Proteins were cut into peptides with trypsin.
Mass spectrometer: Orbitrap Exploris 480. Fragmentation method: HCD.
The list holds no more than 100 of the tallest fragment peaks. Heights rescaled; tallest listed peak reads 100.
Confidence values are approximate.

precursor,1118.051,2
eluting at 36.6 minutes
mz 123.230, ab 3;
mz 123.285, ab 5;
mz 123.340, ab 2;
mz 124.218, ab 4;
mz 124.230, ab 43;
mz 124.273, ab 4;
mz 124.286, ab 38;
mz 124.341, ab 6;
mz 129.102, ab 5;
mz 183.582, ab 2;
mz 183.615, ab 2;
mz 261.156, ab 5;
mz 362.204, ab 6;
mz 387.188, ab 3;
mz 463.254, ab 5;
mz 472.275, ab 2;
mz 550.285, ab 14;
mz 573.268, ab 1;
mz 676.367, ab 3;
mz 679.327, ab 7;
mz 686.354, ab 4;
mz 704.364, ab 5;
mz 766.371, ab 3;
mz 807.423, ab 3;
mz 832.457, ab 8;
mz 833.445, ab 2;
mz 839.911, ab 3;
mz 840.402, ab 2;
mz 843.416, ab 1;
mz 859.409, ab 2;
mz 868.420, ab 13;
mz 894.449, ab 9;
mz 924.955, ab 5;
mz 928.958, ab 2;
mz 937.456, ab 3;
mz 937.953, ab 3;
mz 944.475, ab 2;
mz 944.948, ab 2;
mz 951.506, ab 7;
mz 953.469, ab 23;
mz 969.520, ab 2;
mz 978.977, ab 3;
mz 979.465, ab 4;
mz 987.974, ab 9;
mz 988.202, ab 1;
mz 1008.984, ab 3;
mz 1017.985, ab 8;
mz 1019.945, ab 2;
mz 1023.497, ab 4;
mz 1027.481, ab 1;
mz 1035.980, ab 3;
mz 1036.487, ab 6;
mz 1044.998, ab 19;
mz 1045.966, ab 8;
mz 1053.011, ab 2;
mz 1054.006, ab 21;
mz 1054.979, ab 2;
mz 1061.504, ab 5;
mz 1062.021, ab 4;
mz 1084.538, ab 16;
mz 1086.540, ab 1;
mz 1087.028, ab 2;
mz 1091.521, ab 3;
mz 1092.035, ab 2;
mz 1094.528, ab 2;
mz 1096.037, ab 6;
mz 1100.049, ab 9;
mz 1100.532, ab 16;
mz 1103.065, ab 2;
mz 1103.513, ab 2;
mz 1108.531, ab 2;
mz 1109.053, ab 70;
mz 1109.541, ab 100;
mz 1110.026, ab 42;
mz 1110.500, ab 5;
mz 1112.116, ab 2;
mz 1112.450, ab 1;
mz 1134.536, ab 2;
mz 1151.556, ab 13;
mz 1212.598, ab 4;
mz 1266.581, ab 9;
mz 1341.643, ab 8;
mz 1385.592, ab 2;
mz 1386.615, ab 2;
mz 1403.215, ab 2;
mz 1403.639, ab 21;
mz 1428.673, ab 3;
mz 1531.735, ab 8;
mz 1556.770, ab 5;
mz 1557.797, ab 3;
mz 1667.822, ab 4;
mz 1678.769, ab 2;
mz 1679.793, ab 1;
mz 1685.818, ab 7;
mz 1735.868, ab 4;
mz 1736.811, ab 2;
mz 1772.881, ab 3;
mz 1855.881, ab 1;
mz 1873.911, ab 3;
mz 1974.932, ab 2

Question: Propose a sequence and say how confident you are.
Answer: LSEGLGFKHDQESKESTTNK 99%

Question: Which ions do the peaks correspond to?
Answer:
* 261.156 = y(2)
* 362.204 = y(3)
* 463.254 = y(4)
* 550.285 = y(5)
* 679.327 = y(6)
* 807.423 = y(7)
* 894.449 = y(8)
* 1023.497 = y(9)
* 1151.556 = y(10)
* 1266.581 = y(11)
* 1403.639 = y(12)
* 1531.735 = y(13)
* 766.371 = y(13)++
* 839.911 = y(14)++
* 868.420 = y(15)++
* 924.955 = y(16)++
* 953.469 = y(17)++
* 1017.985 = y(18)++
* 1061.504 = y(19)++
* 387.188 = b(4)
* 704.364 = b(7)
* 832.457 = b(8)
* 969.520 = b(9)
* 1084.538 = b(10)
* 1212.598 = b(11)
* 1341.643 = b(12)
* 1428.673 = b(13)
* 1556.770 = b(14)
* 1685.818 = b(15)
* 843.416 = b(15)++
* 1873.911 = b(17)
* 937.456 = b(17)++
* 1974.932 = b(18)
* 987.974 = b(18)++
* 1044.998 = b(19)++
* 129.102 = y(1)-H2O
* 1134.536 = y(10)-NH3
* 1386.615 = y(12)-NH3
* 859.409 = y(15)-H2O++
* 944.475 = y(17)-H2O++
* 944.948 = y(17)-NH3++
* 1008.984 = y(18)-H2O++
* 686.354 = b(7)-H2O
* 951.506 = b(9)-H2O
* 1667.822 = b(15)-H2O
* 1855.881 = b(17)-H2O
* 978.977 = b(18)-H2O++
* 979.465 = b(18)-NH3++
* 1035.980 = b(19)-H2O++
* 1036.487 = b(19)-NH3++
* 676.367 = a(7)
* 1109.053 = precursor-H2O++
* 1109.541 = precursor-NH3++
* 937.953 = b(17)++ M+1

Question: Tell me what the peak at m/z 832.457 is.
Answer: The signal at m/z 832.457 is annotated b(8): the first 8 residues (LSEGLGFK), charge 1+.